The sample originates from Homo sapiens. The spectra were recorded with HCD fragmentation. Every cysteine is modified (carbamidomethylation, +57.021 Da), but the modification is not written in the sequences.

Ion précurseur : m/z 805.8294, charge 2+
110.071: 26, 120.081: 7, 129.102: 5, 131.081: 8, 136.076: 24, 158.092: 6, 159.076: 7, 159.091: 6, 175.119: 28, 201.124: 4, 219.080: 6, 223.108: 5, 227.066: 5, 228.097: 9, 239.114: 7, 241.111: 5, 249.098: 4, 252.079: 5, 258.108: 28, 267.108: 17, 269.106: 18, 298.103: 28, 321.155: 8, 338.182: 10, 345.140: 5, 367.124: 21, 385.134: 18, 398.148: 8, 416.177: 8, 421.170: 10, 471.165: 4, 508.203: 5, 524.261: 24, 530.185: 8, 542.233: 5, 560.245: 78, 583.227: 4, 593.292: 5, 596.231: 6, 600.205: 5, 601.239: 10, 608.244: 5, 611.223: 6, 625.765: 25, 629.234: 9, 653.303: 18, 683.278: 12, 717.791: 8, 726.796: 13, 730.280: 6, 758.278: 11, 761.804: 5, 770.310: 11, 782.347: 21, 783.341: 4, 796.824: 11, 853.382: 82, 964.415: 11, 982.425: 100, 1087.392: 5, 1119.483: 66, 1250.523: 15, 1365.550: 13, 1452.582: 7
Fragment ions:
175.12 y1 +R
338.18 y2 +Y
524.26 y3 +W
653.30 y4 +E
782.35 y5 +E
853.38 y6 +A
982.43 y7 +E
1119.48 y8 +H
560.25 y8(2+)
1250.52 y9 +M
625.77 y9(2+)
1365.55 y10 +N(deam)
683.28 y10(2+)
1452.58 y11 +S
726.80 y11(2+)
770.31 y12(2+) +S
159.08 b2 +AS
629.23 b6
758.28 b7 +E
1087.39 b10 +AEE
158.09 y1-NH3
321.16 y2-NH3
964.42 y7-H2O
717.79 y11-H2O(2+)
761.80 y12-NH3(2+)
228.10 b3-H2O
611.22 b6-H2O
471.17 b9-NH3(2+)
131.08 a2
601.24 a6
730.28 a7
796.82 precursor-H2O(2+)
239.11 internal-HE-CO
241.11 internal-MH-CO
249.10 internal-HE-H2O
267.11 internal-HE
269.11 internal-MH
398.15 internal-MHE
110.07 immonium H
136.08 immonium Y
159.09 immonium W
Top candidate: ASSN(deam)MHEAEEWYR
Confidence in the match: 0.99
PTMs: deamidation on N4 | Mass error: -1.5 ppm | Intensity explained: 79% | Cleavages seen: 12 of 12 | Species: Homo sapiens | Order not fixed by the main ion series: none